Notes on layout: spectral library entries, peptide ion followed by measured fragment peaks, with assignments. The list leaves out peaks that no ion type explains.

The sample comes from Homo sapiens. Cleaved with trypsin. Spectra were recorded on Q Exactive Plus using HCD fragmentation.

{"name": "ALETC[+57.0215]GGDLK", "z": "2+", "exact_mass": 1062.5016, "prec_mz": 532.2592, "peaks": [[102.056, 5.8, "immonium E"], [129.102, 14.0, "y1-18"], [130.087, 7.6, "y1-17"], [133.043, 7.4, "immonium C(cam)"], [147.113, 14.1, "y1"], [157.134, 100.0, "a2"], [185.129, 44.3, "b2"], [215.139, 5.6, "LE-28 internal"], [243.134, 5.7, "LE internal"], [260.197, 23.4, "y2"], [262.085, 3.4, "TC[+57.0215] internal"], [314.171, 3.4, "b3"], [390.108, 11.9, "C[+57.0215]GGD internal"], [432.246, 4.1, "y4"], [489.267, 18.9, "y5"], [649.296, 17.5, "y6"], [750.344, 37.4, "y7"], [861.376, 15.0, "y8-18"], [879.388, 36.8, "y8"]]}
Probability: 0.99

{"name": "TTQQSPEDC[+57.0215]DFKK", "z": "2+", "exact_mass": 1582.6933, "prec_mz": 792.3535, "peaks": [[101.071, 54.2, "immonium Q"], [129.102, 28.1, "y1-18"], [130.086, 20.7, "y1-17"], [147.113, 10.3, "y1"], [175.107, 19.5, "a2"], [185.092, 25.7, "b2-18"], [203.103, 13.9, "b2"], [216.098, 7.0, "QS internal"], [230.113, 10.8, "TQ internal"], [257.125, 26.0, "QQ internal"], [275.208, 10.2, "y2"], [313.151, 23.6, "b3-18"], [331.161, 7.6, "b3"], [422.277, 15.4, "y3"], [459.222, 10.9, "b4"], [519.730, 18.4, "y8^2"], [546.251, 10.4, "b5"], [617.191, 11.4, "PEDC[+57.0215]D internal"], [682.298, 26.9, "y11-18^2"], [682.796, 32.3, "y11-17^2"], [697.334, 24.3, "y5"], [812.354, 12.8, "y6"], [1038.455, 100.0, "y8"], [1125.488, 73.4, "y9"], [1235.542, 7.5, "y10-18"], [1236.521, 25.3, "y10-17"], [1253.554, 12.2, "y10"], [1364.579, 10.1, "y11-17"]]}
Probability: 0.99

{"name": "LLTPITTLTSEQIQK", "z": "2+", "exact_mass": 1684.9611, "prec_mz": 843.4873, "peaks": [[183.149, 70.4, "PI-28 internal"], [199.180, 74.7, "a2"], [211.144, 35.2, "PI internal"], [215.139, 16.4, "LT internal"], [227.175, 88.9, "b2"], [258.144, 17.0, "y2-17"], [275.170, 18.1, "y2"], [294.181, 21.3, "LTP-18 internal"], [312.191, 34.6, "LTP internal"], [328.223, 25.7, "b3"], [679.878, 25.7, "y12^2"], [721.397, 15.7, "y13-18^2"], [730.403, 14.9, "y13^2"], [732.387, 27.2, "y6"], [833.435, 55.3, "y7"], [946.523, 31.2, "y8"], [1047.565, 40.3, "y9"], [1148.614, 100.0, "y10"], [1261.700, 19.0, "y11"], [1358.751, 72.4, "y12"]]}
Probability: 0.99

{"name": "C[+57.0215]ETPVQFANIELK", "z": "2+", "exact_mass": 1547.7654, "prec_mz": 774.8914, "peaks": [[101.071, 17.4, "immonium Q"], [120.081, 100.0, "immonium F"], [129.102, 60.8, "y1-18"], [130.086, 47.8, "y1-17"], [133.043, 33.7, "a1"], [147.112, 81.7, "y1"], [260.196, 19.6, "y2"], [262.085, 39.6, "a2"], [290.082, 68.4, "b2"], [325.186, 16.1, "PVQ internal"], [391.128, 81.1, "b3"], [687.400, 16.7, "y6"], [834.462, 40.6, "y7"], [962.519, 41.7, "y8"], [1158.666, 71.4, "y10"]]}
Probability: 0.99